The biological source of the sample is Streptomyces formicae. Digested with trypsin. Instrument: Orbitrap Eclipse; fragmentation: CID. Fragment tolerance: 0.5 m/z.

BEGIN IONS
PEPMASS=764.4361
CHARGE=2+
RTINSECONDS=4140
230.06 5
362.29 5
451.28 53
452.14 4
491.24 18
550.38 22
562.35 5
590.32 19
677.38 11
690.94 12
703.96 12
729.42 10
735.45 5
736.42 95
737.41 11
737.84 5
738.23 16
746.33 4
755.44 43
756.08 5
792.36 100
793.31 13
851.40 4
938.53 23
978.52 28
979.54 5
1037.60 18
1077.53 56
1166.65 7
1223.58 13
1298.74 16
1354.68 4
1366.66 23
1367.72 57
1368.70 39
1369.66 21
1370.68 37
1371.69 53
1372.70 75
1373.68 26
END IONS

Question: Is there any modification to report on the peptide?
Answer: Yes, the peptide has a TMTpro tag on the N-terminus and a TMTpro tag on K8.

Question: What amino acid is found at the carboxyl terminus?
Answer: K, that is, lysine.

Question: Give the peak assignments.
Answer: [(451.28, "y1"), (550.38, "y2"), (736.42, "y3"), (851.40, "y4"), (938.53, "y5"), (1037.60, "y6"), (1166.65, "y7"), (362.29, "b1"), (491.24, "b2"), (590.32, "b3"), (677.38, "b4"), (792.36, "b5"), (978.52, "b6"), (1077.53, "b7"), (562.35, "a3"), (755.44, "precursor-H2O 2+"), (452.14, "y1 isotope"), (737.41, "y3 isotope"), (793.31, "b5 isotope"), (979.54, "b6 isotope")]

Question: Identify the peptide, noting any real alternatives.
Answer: {"[TMTpro]-GEVSDWVK[TMTpro]": "almost certain"}

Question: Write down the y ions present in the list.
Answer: y1, y2, y3, y4, y5, y6 and y7.

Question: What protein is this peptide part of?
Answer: Putative secreted protease (KY5_3060c, A0A291Q939), residues 211 to 218.